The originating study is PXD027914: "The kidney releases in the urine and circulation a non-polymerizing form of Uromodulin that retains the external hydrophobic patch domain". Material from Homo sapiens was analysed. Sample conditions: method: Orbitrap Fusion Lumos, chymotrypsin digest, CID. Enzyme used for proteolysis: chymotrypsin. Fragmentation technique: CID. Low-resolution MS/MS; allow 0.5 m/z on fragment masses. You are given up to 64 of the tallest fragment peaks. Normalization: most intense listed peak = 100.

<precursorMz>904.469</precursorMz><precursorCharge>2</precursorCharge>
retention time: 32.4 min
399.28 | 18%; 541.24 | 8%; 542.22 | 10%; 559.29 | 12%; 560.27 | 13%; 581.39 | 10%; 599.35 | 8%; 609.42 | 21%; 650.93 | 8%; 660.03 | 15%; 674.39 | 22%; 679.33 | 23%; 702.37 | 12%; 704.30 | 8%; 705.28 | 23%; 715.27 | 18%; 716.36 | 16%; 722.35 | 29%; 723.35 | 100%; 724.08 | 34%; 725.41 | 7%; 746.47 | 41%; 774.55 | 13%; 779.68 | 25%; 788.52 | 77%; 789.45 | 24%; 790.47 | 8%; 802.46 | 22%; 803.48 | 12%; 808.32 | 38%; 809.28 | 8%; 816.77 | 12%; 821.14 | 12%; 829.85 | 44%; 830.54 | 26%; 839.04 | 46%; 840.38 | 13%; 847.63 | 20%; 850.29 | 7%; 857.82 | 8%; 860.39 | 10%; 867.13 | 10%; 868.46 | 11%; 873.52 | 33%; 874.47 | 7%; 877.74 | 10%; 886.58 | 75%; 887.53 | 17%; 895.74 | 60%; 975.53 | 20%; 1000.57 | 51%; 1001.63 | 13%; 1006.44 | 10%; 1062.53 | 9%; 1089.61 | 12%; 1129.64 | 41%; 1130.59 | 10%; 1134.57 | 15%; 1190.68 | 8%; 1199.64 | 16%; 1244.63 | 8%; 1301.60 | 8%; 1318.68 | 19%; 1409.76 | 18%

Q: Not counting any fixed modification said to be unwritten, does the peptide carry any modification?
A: No modifications to list.

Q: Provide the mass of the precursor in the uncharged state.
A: 1806.923 Da, calculated as (m/z − 1.00728) × 2.

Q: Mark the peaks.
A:
399.28	b3
581.39	a5
609.42	b5
660.03	b11^2
702.37	y6-NH3
724.08	b12^2
746.47	b6
788.52	b13^2
839.04	b14^2
847.63	b7
895.74	prec-H2O^2
975.53	b8
1062.53	y9
1089.61	b9
1190.68	b10
1199.64	y10
1301.60	b11-NH3
1318.68	b11
1409.76	y12

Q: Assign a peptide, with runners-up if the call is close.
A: RLEPLHTQNTQQETL (0.99)